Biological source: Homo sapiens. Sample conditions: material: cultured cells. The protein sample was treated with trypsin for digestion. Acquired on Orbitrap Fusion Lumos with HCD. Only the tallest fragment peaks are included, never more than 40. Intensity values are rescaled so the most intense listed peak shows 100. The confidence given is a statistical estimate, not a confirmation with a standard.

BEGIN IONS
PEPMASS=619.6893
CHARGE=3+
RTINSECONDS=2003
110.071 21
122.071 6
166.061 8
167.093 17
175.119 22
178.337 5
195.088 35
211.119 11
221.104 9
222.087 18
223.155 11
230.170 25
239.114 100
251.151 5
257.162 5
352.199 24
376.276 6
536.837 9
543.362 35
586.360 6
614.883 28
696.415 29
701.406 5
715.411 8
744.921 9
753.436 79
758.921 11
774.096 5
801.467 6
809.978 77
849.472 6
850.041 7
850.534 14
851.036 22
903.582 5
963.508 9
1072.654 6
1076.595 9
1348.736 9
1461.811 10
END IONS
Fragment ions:
110.071,immonium H
175.119,y1
211.119,a2
221.104,b2-18
223.155,internal HI-28
230.170,tag ion
239.114,b2
251.151,internal HI
257.162,y2-17
352.199,b3
536.837,y8^2
543.362,y5
614.883,y10^2
696.415,y11^2
715.411,y7
744.921,y12-17^2
753.436,y12^2
801.467,y13-17^2
809.978,y13^2
Peptide call: THINYGVK(tmt)GDVAVVR
How sure: 0.99
Formula: C80[13C]4H138N23[15N]O23 | Calculated mass: 1856.0471 Da | Explained intensity: 70% | Bond coverage: 8 of 14 | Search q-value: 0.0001 | Protein: Trifunctional enzyme subunit alpha, mitochondrial (HADHA, P40939) | Residues: 39-53 | Taxon: Homo sapiens | Observed mass: 1856.046 Da | Stretches of unproven order: T1-H2, G6-V7, G9-D10, V11-V14